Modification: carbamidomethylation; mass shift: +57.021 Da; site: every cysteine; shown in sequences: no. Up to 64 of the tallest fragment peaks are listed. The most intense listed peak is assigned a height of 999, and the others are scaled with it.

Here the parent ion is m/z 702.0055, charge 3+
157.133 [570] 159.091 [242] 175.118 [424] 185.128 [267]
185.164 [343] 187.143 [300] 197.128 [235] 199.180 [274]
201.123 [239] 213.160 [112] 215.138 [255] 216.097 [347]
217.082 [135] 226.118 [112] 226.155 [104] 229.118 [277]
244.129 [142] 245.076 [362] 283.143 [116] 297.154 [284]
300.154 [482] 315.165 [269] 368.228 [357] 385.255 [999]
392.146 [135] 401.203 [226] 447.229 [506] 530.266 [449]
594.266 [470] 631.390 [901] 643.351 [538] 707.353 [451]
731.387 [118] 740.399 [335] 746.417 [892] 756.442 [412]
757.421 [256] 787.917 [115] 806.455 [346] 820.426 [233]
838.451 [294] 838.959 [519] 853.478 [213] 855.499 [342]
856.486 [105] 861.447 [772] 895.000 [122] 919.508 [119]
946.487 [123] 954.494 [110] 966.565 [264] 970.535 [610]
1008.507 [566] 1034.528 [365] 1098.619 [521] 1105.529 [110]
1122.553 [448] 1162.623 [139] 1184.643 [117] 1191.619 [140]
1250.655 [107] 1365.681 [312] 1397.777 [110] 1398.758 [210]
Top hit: ALDEFYDKNFN[Deamidated]DFVPLR
Match confidence: confident
Alternatives: nothing close
Mods: deamidation on N11 | Molecular formula: C98H138N22O30 | Calculated mass: 2102.9949 Da | Precursor error: -0.1 ppm | Intensity explained: 36% | Source protein: H(+)-transporting two-sector ATPase (MEDL_28798, A0A8S3S9G9) | Location: 398-414 | Taxon: Mytilus edulis | Neutral mass: 2102.995 Da | Order not shown by the fragments: A1-L2, E4-Y6, F13-V14, P15-L16
Ion assignments: 385.255 (y3), 631.390 (y5), 746.417 (y6), 861.447 (y7), 157.133 (a2), 1008.507 (y8), 300.154 (b3), 1122.553 (y9), 175.118 (y1), 368.228 (y3-NH3), 1365.681 (y11), 185.128 (b2), 392.146 (int(DEF)), 1105.529 (y9-NH3), 1250.655 (y10)

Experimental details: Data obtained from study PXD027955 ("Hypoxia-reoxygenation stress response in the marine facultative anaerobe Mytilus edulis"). Taxon: Mytilus edulis. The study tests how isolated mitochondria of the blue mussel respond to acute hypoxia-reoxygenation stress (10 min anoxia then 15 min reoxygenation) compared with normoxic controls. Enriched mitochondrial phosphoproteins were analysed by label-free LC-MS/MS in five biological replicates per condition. Sample details: material: digestive gland mitochondria; extract: phosphoprotein enrichment; treatment: normoxic control. The proteins were cleaved with trypsin. Acquired on Q Exactive.